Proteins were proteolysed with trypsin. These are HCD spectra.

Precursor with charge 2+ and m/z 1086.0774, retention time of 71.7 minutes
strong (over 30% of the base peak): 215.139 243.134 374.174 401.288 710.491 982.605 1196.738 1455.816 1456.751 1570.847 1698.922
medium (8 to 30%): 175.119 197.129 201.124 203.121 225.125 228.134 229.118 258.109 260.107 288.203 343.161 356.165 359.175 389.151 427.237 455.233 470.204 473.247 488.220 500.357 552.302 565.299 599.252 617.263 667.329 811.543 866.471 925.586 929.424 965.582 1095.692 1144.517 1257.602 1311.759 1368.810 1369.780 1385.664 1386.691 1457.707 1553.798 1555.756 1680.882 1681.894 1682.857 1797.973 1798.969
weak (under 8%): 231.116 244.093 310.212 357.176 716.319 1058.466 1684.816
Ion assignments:
mz,ion
175.12,y_1
288.20,y_2
401.29,y_3
500.36,y_4
710.49,y_6
811.54,y_7
925.59,y_8
982.61,y_9
1095.69,y_10
1196.74,y_11
1311.76,y_12
1455.82,y_14
1570.85,y_15
1698.92,y_16
1797.97,y_17
243.13,b_2
374.17,b_3
473.25,b_4
965.58,y_9-NH3
1680.88,y_16-H2O
1681.89,y_16-NH3
225.13,b_2-H2O
356.17,b_3-H2O
455.23,b_4-H2O
215.14,a_2
203.12,internal MV-CO
228.13,internal VQ
231.12,internal MV
244.09,internal QD
310.21,internal PLV
343.16,internal VQD
359.18,internal MVQ
1798.97,y_17 M+1
Best candidate: ELMVQDSGDTIGNTPLVLLR
Assignment confidence: 0.99
Precursor mass error: +4.5 ppm
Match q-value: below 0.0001
Stretches of unproven order: E1-L2, S7-G8, P15-L16